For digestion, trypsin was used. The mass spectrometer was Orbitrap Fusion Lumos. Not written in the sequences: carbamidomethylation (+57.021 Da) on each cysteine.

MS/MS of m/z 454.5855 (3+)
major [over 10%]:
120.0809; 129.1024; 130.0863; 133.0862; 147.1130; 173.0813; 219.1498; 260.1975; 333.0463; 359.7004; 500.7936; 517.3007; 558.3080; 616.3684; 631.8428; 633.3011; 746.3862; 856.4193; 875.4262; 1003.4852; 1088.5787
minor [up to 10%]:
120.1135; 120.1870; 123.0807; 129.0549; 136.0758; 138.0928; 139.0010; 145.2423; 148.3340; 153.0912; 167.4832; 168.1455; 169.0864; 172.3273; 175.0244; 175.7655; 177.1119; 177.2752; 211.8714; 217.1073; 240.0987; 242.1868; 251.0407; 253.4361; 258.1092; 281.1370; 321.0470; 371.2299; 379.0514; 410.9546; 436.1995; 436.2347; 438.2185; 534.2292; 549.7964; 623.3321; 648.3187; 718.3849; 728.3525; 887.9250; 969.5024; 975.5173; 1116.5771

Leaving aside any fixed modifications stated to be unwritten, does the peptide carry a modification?
No reportable modification.

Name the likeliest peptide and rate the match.
  VFDRDLVEQIK [99%]

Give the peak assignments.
{"120.0809": "imm(F)", "129.1024": "y1-H2O", "130.0863": "y1-NH3", "147.1130": "y1", "219.1498": "a2", "240.0987": "internal EQ-H2O", "242.1868": "y2-H2O", "258.1092": "internal EQ", "260.1975": "y2", "371.2299": "y3-NH3", "500.7936": "y8^2", "517.3007": "y4", "534.2292": "internal FDRD", "549.7964": "y9-NH3^2", "558.3080": "y9^2", "616.3684": "y5", "623.3321": "y10-NH3^2", "631.8428": "y10^2", "633.3011": "b5", "746.3862": "b6"}

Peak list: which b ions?
b5 and b6.

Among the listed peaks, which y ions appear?
y1, y2, y4, y5, y8, y9 and y10.

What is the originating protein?
inositol-3-phosphate synthase (PBANKA_1111400, A0A509ANT7), residues 179 to 189.